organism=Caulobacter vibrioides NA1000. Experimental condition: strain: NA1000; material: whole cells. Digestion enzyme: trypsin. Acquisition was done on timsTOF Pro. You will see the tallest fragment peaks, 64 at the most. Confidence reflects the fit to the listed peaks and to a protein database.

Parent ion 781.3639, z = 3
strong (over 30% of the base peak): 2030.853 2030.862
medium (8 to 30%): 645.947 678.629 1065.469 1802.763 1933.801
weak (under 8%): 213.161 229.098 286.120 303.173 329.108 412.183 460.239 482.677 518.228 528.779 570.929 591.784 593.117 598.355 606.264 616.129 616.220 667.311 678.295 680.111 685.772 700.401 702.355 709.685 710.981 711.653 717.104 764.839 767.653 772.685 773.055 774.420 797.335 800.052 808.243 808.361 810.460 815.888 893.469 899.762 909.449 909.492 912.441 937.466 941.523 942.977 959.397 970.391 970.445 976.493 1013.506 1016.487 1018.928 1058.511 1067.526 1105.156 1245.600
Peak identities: 667.311: y(6), 1067.526: y(9) +RPF, 591.784: y(10)(2+) +D, 1802.763: y(16), 1933.801: y(17) +M, 2030.862: y(18) +P, 1065.469: y(19)(2+) +V, 213.161: b(2) +VL, 797.335: y(7)-NH3, 286.120: internal PMG
Top hit: VLVPMGMSETDDRPFSGDNFK (90%)
Modified residues: none | Precursor mass error: -0.9 ppm | Backbone bonds with an ion: 7 of 20 | Protein's organism: Caulobacter vibrioides